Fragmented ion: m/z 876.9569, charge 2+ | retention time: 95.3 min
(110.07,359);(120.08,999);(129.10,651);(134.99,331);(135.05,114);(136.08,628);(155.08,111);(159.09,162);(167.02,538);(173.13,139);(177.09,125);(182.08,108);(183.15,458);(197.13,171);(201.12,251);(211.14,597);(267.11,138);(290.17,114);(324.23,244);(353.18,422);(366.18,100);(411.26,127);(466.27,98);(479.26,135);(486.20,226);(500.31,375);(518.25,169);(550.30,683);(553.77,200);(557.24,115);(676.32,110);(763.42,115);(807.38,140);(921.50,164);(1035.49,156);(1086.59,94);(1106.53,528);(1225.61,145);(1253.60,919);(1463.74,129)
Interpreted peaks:
  120.08 F immonium
  1253.60 b12
  550.30 b5
  211.14 internal-PL
  1106.53 b11
  183.15 internal-PL-CO
  500.31 y5
  110.07 H immonium
  201.12 internal-LS
  324.23 internal-PLL
  486.20 internal-PGCLD
  553.77 b11++
  518.25 b10++
  1035.49 b10
  1225.61 a12
  807.38 b8
  173.13 internal-LS-CO
  267.11 b2
  479.26 b4
  1463.74 b14
  411.26 internal-PLLS
  177.09 y2
  557.24 internal-PGCLDA
  290.17 y3
  155.08 internal-PG
  366.18 b3
Peptide call: HEVLAPGCLDAFPLLSA - very strong, 99%
Modifications: none; Molecular formula: C80H125N19O23S; Calculated monoisotopic mass: 1751.8916 Da; Bonds covered: 10 of 16; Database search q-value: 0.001; From protein: Glutathione S-transferase P (GSTP1, P09211); Taxon: Homo sapiens; Precursor neutral mass: 1751.899 Da; Residues the ladder does not order: H1-E2, P6-C8, L9-D10, P13-L14, S16-A17

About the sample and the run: The study's record names Escherichia coli and Homo sapiens. The study asks whether proteasome-derived peptides act as antimicrobial defense peptides and how proteasome composition changes during bacterial infection. A549 lung epithelial cells were infected with Salmonella enterica for 1 or 4 hours in triplicate and analysed by whole-cell shotgun proteomics, peptidomics of proteasome-derived peptides (MAPP) and proteasome pull-down proteomics. Recorded for this sample: strain: A549; material: cells. Digestion enzyme: none used. MS/MS on Orbitrap Exploris 480, fragmentation by HCD.